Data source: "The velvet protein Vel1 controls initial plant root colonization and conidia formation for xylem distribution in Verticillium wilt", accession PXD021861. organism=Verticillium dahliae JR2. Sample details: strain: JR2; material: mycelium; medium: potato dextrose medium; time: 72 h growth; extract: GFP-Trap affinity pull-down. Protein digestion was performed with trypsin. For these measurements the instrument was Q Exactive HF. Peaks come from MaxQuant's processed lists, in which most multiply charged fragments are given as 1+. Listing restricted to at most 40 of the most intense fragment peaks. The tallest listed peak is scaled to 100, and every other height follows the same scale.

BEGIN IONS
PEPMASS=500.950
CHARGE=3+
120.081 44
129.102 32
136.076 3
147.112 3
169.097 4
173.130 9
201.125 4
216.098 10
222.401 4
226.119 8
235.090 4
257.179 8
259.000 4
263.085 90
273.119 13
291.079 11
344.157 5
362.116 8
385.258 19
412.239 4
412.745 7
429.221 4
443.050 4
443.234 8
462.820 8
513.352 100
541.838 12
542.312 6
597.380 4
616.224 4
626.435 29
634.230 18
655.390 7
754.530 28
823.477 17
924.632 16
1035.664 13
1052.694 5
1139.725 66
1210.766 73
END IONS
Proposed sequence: C[Pyro-carbamidomethyl]FASQGIKIPIRK
Est. probability: 75%
Annotated peaks: 120.081 -> imm F; 129.102 -> y1-H2O; 147.112 -> y1; 216.098 -> int. SQ; 257.179 -> y4++; 263.085 -> a2; 273.119 -> int. SQG; 291.079 -> b2; 344.157 -> int. ASQG; 362.116 -> b3; 462.820 -> y8++; 513.352 -> y4; 597.380 -> y11-NH3++; 616.224 -> b6-H2O; 626.435 -> y5; 634.230 -> b6; 754.530 -> y6; 924.632 -> y8; 1035.664 -> y9-NH3; 1052.694 -> y9; 1139.725 -> y10; 1210.766 -> y11